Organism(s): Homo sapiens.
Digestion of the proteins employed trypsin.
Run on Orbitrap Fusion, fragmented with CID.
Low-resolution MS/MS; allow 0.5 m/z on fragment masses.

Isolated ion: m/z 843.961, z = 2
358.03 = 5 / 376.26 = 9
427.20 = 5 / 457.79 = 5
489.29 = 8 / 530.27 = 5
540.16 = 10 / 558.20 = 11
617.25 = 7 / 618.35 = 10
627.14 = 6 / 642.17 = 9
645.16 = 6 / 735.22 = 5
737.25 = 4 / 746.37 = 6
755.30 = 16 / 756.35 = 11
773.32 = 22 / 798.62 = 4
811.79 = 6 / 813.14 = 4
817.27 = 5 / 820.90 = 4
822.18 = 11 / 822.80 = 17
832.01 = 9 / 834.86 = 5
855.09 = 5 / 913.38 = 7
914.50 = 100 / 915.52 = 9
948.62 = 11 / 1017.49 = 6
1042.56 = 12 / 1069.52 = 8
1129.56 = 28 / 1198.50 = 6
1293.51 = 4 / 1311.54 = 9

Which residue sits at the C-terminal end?
Lysine, symbol K.

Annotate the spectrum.
  376.26 y1
  427.20 b4-H2O
  457.79 y6²⁺
  489.29 y2
  530.27 a5
  540.16 b5-H2O
  558.20 b5
  617.25 a6
  618.35 y3
  627.14 b6-H2O
  645.16 b6
  746.37 y4
  755.30 b7-H2O
  773.32 b7
  834.86 p-H2O²⁺
  913.38 a9
  914.50 y6
  915.52 y6 M+1
  1042.56 y7
  1069.52 b10
  1129.56 y8
  1198.50 b11
  1293.51 b12-H2O
  1311.54 b12

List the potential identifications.
- SLDEISQPAQELK(tmt)	99%

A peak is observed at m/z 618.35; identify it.
The peak at m/z 618.35 is y3: the last 3 residues (ELK), charge 1+.

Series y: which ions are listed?
y1, y2, y3, y4, y6, y7 and y8.

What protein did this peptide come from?
Collagen alpha-3(VI) chain (COL6A3, P12111), residues 561 to 573.